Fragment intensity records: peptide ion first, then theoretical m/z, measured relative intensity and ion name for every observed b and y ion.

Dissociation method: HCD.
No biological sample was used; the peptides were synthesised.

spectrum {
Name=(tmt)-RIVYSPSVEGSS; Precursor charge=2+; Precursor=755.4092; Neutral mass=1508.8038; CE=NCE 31
m/z (Th)	rel. int.	label
630.861	100.00	b9^2
659.372	62.01	b10^2
516.806	45.00	b7^2
566.340	39.99	b8^2
702.888	39.99	b11^2
193.082	18.01	y2
848.519	13.00	b5
662.299	12.00	y7
761.487	12.00	b4
1032.604	12.00	b7
1131.672	10.00	b8
379.146	9.00	y4
598.424	8.00	b3
386.271	7.00	b1
1260.715	7.00	b9
106.050	6.00	y1
250.103	5.00	y3
473.290	4.00	b6^2
749.331	4.00	y8
478.214	3.00	y5
499.355	3.00	b2
1317.736	3.00	b10
}

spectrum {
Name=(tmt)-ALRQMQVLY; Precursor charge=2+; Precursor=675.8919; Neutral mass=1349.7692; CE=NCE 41
m/z (Th)	rel. int.	label
479.279	100.00	b6^2
957.550	37.01	b6
528.813	23.00	b7^2
301.207	17.00	b1
414.291	17.00	b2
570.393	15.00	b3
829.492	14.00	b5
182.081	13.00	y1
415.249	12.00	b5^2
295.165	10.00	y2
1056.619	8.00	b7
349.729	7.00	b4^2
585.355	6.00	b8^2
1050.576	4.00	y8
698.451	3.00	b4
}

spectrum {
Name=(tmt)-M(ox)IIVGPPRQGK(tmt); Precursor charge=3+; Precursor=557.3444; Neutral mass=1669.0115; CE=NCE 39
m/z (Th)	rel. int.	label
647.414	100.00	y10^2
561.356	88.09	y3
590.872	71.44	y9^2
433.297	64.31	y2
484.796	54.79	y7^2
456.285	47.61	y6^2
376.276	42.85	y1
534.330	40.48	y8^2
759.464	35.72	b5
377.206	30.96	b1
490.290	28.56	b2
603.374	26.20	b3
968.584	21.42	y7
717.457	19.04	y4
702.442	14.28	b4
911.562	14.28	y6
407.758	11.90	y5^2
1294.750	9.52	b10
555.339	7.14	b8^2
281.182	4.76	y3^2
1067.652	4.76	y8
}

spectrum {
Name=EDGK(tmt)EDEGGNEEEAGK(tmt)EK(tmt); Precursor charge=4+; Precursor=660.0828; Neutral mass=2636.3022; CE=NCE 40
m/z (Th)	rel. int.	label
560.342	100.00	y6^2
659.356	99.02	b4
495.821	95.02	y5^2
624.864	83.98	y7^2
460.302	77.00	y4^2
376.276	56.98	y1
689.385	42.99	y8^2
245.077	39.99	b2
903.426	36.01	b6
803.428	35.01	y11^2
505.318	30.00	y2
788.399	23.00	b5
431.792	20.00	y3^2
746.406	20.00	y9^2
774.917	18.99	y10^2
}

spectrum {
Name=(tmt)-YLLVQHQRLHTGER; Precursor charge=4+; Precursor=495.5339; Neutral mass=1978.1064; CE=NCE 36
m/z (Th)	rel. int.	label
619.402	100.00	b3
506.318	99.02	b2
567.300	70.02	y9^2
631.329	54.00	y10^2
393.234	39.99	b1
498.770	32.01	y8^2
718.470	27.00	b4
175.119	26.00	y1
680.863	23.00	y11^2
462.231	20.00	y4
378.536	13.00	y9^3
361.183	10.00	y3
846.529	10.00	b5
599.290	9.00	y5
712.374	8.00	y6
434.741	6.00	y7^2
634.377	6.00	b8^2
737.405	5.00	y12^2
423.254	4.00	b8^3
793.947	4.00	y13^2
454.245	3.00	y11^3
492.297	3.00	b6^2
300.148	2.00	y5^2
506.635	2.00	b10^3
556.327	2.00	b7^2
690.919	2.00	b9^2
304.162	1.00	y2
}

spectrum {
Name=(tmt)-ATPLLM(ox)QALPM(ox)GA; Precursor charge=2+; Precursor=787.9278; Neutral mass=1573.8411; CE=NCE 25
m/z (Th)	rel. int.	label
391.165	100.00	y4
1184.691	64.01	b9
1071.607	12.00	b8
725.476	6.00	b5
504.249	5.00	y5
872.511	4.00	b6
294.112	3.00	y3
402.255	3.00	b2
612.392	3.00	b4
1000.570	3.00	b7
}

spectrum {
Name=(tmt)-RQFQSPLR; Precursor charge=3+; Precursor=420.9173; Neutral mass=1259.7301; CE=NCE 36
m/z (Th)	rel. int.	label
175.119	100.00	y1
438.748	91.99	b5^2
472.288	64.99	y4
193.639	52.98	b1^2
386.271	50.98	b1
385.256	50.00	y3
395.232	41.99	b4^2
661.398	29.00	b3
600.346	23.00	y5
543.817	15.00	b7^2
747.415	15.00	y6
487.274	14.00	b6^2
875.473	14.00	y7
193.132	12.00	y3^2
876.489	11.00	b5
257.669	10.00	b2^2
331.203	10.00	b3^2
789.457	7.00	b4
}

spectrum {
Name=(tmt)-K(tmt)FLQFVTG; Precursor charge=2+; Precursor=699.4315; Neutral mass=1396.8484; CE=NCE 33
m/z (Th)	rel. int.	label
561.857	100.00	b5^2
611.392	83.01	b6^2
488.323	54.98	b4^2
661.915	28.00	b7^2
177.087	7.00	y2
975.639	6.00	b4
587.428	4.00	b1
1122.708	4.00	b5
847.581	3.00	b3
734.497	2.00	b2
276.155	1.00	y3
1221.776	1.00	b6
}

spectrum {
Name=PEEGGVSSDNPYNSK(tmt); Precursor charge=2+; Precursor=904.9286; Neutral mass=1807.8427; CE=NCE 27
m/z (Th)	rel. int.	label
837.467	100.00	y5
1240.601	60.01	y9
951.510	50.00	y6
569.257	47.00	b6
356.145	28.00	b3
463.308	28.00	y2
858.348	28.00	b9
227.103	27.00	b2
1153.569	26.00	y8
376.276	24.00	y1
577.351	24.00	y3
791.881	24.00	y13^2
972.391	23.00	b10
1066.537	20.00	y7
470.188	15.00	b5
656.289	12.00	b7
1453.712	12.00	y12
}